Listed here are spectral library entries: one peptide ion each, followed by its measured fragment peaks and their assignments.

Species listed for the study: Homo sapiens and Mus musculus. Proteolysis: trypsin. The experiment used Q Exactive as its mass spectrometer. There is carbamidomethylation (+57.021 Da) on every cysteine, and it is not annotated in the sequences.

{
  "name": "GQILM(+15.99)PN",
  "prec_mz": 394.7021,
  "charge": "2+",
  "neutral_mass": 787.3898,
  "data": [[120.081, 28], [129.066, 58], [129.102, 38], [130.342, 17], [133.061, 53, "y1"], [136.585, 19], [141.066, 45], [142.209, 20], [143.117, 18], [145.097, 109], [152.034, 83], [158.092, 24, "a2"], [169.061, 220, "b2-17"], [173.129, 24], [180.102, 177], [181.097, 27], [185.165, 50], [186.087, 707, "b2"], [199.181, 34], [204.134, 53], [213.087, 263, "y2-17"], [230.114, 1000, "y2"], [246.183, 34], [261.126, 42, "int. LM(+15.99)"], [268.094, 48], [299.170, 191, "b3"], [306.079, 38], [313.152, 60, "y3-64"], [333.123, 63], [359.137, 62, "y3-18"], [367.230, 51], [370.802, 37], [374.212, 96, "int. ILM(+15.99)"], [377.145, 48, "y3"], [412.257, 59, "b4"], [428.010, 42], [499.109, 58], [526.678, 45], [549.039, 48], [575.338, 66], [648.964, 54]]
}
Estimated probability: 0.98

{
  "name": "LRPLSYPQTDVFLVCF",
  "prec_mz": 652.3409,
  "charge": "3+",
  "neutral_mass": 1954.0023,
  "data": [[120.075, 240], [121.084, 48], [131.628, 25], [133.043, 373, "Imm-C(cam)"], [133.086, 31], [134.371, 20], [135.708, 21], [136.076, 132, "Imm-Y"], [166.086, 504, "y1"], [167.797, 25], [169.098, 25], [183.149, 47, "int. PL-28"], [185.163, 29], [211.145, 81, "int. PL"], [217.981, 31], [226.118, 237, "int. PQ"], [233.167, 28, "int. FL-28"], [253.166, 270, "b2-17"], [260.107, 147, "int. VC"], [261.160, 95, "int. FL"], [263.085, 169], [264.069, 146], [270.193, 264, "b2"], [280.112, 161], [298.177, 70, "int. PLS"], [308.107, 439, "y2-18"], [309.090, 238], [315.567, 36], [326.117, 1000, "y2"], [327.165, 83, "int. PQT"], [328.164, 26], [342.507, 33], [424.180, 73], [442.192, 347, "int. PQTD"], [478.271, 87, "b8^2"], [541.264, 86, "int. PQTDV"], [567.362, 176, "b5"], [577.306, 62, "b10-18^2"], [613.332, 66], [627.340, 83], [635.844, 112, "b11^2"], [636.343, 197], [688.326, 55, "int. PQTDVF"], [700.365, 87, "b12-18^2"], [702.427, 295, "a6"], [705.772, 59], [709.878, 75], [730.424, 967, "b6"], [801.420, 84], [902.432, 67], [1171.611, 706, "b10"], [1270.658, 92], [1303.684, 246], [1417.746, 306, "b12"]]
}
Estimated probability: 0.99